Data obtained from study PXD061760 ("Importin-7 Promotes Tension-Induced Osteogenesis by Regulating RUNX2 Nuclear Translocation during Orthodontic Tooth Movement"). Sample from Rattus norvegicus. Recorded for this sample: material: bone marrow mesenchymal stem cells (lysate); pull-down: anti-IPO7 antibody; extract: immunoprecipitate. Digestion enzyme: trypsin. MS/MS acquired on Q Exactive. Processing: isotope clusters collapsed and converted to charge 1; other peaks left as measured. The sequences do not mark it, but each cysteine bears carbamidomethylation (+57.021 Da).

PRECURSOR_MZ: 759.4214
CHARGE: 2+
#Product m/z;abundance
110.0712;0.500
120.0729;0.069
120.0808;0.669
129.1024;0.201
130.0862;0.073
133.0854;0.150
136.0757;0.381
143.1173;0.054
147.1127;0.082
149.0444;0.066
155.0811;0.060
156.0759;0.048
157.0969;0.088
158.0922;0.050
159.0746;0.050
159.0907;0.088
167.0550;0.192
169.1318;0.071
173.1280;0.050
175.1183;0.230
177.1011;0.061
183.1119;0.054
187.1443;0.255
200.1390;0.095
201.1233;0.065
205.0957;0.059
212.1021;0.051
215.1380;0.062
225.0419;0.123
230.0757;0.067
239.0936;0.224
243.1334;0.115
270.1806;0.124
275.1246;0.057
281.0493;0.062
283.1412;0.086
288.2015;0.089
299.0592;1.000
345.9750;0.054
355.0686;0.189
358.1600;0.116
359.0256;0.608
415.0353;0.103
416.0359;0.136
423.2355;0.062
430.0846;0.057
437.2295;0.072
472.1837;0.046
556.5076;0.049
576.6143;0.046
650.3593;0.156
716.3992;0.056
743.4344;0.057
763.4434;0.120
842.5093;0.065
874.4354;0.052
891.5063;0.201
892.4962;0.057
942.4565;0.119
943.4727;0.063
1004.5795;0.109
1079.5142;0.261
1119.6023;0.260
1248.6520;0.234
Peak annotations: y1 (175.1183) | y3 (423.2355) | y5 (650.3593) | y6 (763.4434) | y7 (891.5063) | y8 (1004.5795) | y9 (1119.6023) | y10 (1248.6520) | b2 (157.0969) | b3 (270.1806) | y1-NH3 (158.0922) | a2 (129.1024) | internal LED (358.1600) | imm(F) (120.0808)
Assignment: GVLEDIQLNLFTR
Match confidence: 0.99
Mods: none | Elemental formula: C68H112N18O21 | Monoisotopic mass: 1516.8249 Da | Explained intensity: 29% | Bonds covered: 9 of 12 | Neutral mass: 1516.828 Da | Order not fixed by the main ion series: G1-V2, N9-L10, F11-T12